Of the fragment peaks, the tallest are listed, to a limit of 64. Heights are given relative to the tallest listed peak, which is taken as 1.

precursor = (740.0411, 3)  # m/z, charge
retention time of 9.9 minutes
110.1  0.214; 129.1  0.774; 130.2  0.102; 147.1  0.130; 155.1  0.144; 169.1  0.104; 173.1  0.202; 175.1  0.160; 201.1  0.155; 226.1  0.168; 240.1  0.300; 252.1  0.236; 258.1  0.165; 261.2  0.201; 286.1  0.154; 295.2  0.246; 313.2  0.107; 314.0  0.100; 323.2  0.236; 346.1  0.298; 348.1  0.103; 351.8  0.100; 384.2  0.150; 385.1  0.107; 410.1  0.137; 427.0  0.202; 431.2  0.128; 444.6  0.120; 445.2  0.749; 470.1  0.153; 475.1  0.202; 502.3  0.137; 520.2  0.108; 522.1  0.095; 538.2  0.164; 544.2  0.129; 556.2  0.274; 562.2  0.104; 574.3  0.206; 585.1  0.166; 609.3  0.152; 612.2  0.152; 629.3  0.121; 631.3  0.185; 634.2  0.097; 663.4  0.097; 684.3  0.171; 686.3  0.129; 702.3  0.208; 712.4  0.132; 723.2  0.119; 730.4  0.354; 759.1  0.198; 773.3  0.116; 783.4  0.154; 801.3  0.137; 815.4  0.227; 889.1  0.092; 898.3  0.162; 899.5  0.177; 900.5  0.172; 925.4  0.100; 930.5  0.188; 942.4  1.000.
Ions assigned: y1 (147.1) | y2 (261.2) | y3 (348.1) | y4 (445.2) | y5 (574.3) | y7 (815.4) | y8 (930.5) | y11^2 (609.3) | b2 (258.1) | b7 (801.3) | y1-H2O (129.1) | y5-H2O (556.2) | b2-H2O (240.1) | b7-H2O (783.4) | b6^2 or y6^2 (351.8) | b6-H2O or y6-H2O (684.3) | y14^2 or b14^2 (759.1)
Ranked matches:
* EKDDDVVSLSSLDLKEPSNK, 0.99
Formula: C93H156N24O38 | Calculated mass: 2217.1012 Da | Precursor error: +0.1 ppm | Share of listed intensity explained: 34% | Observed mass: 2217.101 Da | Residues whose order the peaks leave open: E1-K2, D3-V7, S8-L9, S10-L12, L14-K15

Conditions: The protein sample was treated with trypsin for digestion. Spectra were acquired on Orbitrap Fusion Lumos. Fragment tolerance: 0.5 m/z.